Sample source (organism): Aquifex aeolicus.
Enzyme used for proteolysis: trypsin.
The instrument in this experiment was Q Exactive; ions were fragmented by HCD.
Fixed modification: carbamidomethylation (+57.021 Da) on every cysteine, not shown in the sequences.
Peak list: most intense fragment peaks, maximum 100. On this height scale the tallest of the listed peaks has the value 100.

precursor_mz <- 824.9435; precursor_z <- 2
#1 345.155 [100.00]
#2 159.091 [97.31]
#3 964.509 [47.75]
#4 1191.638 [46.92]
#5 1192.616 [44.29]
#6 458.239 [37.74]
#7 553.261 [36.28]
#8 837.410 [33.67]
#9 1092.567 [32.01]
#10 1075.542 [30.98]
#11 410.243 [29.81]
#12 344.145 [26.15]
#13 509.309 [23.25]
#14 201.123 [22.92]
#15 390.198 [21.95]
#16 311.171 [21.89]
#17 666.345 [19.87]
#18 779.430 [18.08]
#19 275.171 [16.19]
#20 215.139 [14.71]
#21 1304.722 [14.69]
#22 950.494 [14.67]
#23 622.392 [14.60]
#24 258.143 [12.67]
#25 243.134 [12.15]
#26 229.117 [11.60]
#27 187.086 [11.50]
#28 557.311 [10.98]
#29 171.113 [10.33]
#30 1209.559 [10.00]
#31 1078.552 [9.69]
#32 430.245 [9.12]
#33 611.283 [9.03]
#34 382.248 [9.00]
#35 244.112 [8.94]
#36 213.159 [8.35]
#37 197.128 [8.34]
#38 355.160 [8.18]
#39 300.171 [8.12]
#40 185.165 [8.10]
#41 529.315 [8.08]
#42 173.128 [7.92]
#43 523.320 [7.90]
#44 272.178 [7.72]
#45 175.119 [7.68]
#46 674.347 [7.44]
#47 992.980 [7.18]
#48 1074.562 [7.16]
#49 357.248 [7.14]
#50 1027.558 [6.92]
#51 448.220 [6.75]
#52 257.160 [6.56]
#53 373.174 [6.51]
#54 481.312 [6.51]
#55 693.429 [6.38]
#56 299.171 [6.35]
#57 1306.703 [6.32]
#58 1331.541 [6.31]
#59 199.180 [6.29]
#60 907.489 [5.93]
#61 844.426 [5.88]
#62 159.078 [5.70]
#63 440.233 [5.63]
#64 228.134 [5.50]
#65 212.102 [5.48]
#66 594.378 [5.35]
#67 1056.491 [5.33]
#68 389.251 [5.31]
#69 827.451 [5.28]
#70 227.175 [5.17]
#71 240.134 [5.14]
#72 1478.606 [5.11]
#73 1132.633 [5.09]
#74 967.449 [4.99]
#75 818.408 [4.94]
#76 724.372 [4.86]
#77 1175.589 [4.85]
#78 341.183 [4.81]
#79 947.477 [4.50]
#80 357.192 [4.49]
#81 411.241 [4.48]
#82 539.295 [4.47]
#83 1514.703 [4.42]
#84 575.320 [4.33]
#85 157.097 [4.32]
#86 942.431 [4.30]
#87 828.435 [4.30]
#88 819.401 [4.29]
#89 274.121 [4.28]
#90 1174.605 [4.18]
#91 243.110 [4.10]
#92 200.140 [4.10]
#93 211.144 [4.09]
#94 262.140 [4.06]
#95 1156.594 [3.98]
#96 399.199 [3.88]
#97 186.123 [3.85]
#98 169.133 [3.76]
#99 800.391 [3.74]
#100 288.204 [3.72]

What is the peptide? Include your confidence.
TGWLVQGQLLYDQK - 90%

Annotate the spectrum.
- 159.078: b2
- 159.091: Imm-W
- 185.165: int(LV-CO)
- 199.180: int(LL-CO)
- 200.140: int(VQ-CO)
- 213.159: int(LV)
- 227.175: int(LL)
- 228.134: int(VQ)
- 257.160: y2-H2O
- 258.143: y2-NH3
- 272.178: int(WL-CO)
- 275.171: y2
- 299.171: int(GQL)
- 300.171: int(WL)
- 345.155: b3
- 357.192: int(GWL)
- 373.174: y3-NH3
- 390.198: y3
- 430.245: a4
- 440.233: b4-H2O
- 458.239: b4
- 529.315: a5
- 539.295: b5-H2O
- 553.261: y4
- 557.311: b5
- 666.345: y5
- 724.372: b7-H2O
- 779.430: y6
- 907.489: y7
- 947.477: y8-NH3
- 964.509: y8
- 1074.562: y9-H2O
- 1075.542: y9-NH3
- 1092.567: y9
- 1174.605: y10-NH3
- 1191.638: y10
- 1304.722: y11